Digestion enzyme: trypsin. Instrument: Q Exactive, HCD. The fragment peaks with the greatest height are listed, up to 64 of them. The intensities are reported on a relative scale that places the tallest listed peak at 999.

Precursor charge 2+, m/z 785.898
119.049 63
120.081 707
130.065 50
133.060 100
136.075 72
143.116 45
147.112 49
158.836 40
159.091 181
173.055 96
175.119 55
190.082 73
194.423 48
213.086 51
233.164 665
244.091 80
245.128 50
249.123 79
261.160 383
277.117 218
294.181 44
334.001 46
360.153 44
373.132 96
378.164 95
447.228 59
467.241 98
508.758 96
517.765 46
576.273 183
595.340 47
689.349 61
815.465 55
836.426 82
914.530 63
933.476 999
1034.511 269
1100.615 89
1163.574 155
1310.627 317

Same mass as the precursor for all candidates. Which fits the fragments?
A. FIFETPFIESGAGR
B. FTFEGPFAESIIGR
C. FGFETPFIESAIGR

Answer: A
Ion types: b and y; matched: 12 for A, 2 for B and 1 for C.

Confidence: secure, 99%
Marked peaks:
imm F 120.081
y1 175.119
a2 233.164
int PF 245.128
int FE-CO 249.123
b2 261.160
int FE 277.117
int FET-H2O 360.153
int FET 378.164
y5 447.228
y9++ 467.241
y10-H2O++ 508.758
y10++ 517.765
y6 576.273
y7 689.349
y8 836.426
y9 933.476
y10 1034.511
y11 1163.574
y12 1310.627